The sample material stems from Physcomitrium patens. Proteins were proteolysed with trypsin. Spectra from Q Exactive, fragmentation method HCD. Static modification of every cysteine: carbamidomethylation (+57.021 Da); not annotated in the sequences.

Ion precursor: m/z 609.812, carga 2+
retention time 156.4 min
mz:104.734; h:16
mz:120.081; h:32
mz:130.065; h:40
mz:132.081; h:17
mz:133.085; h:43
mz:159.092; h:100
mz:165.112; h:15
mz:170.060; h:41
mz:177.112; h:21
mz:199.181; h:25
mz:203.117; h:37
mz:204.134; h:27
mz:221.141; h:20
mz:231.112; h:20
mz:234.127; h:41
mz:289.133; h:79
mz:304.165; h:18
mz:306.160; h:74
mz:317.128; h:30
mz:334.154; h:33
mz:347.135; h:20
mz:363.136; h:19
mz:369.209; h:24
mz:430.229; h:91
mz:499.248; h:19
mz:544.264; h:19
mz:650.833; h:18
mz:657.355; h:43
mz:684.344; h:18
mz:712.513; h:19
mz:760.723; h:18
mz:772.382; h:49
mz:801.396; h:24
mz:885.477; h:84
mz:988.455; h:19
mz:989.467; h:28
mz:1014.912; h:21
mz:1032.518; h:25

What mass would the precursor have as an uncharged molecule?
1217.609 Da, from (m/z − 1.00728) × 2.

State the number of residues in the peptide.
Peptide length = 10 residues.

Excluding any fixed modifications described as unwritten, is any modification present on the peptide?
No reportable modification.

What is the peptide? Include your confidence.
WFLDINPEGK, probability 0.99

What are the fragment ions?
120.081 = immonium F | 159.092 = immonium W | 204.134 = y2 | 306.160 = a2 | 334.154 = b2 | 430.229 = y4 | 544.264 = y5 | 657.355 = y6 | 772.382 = y7 | 885.477 = y8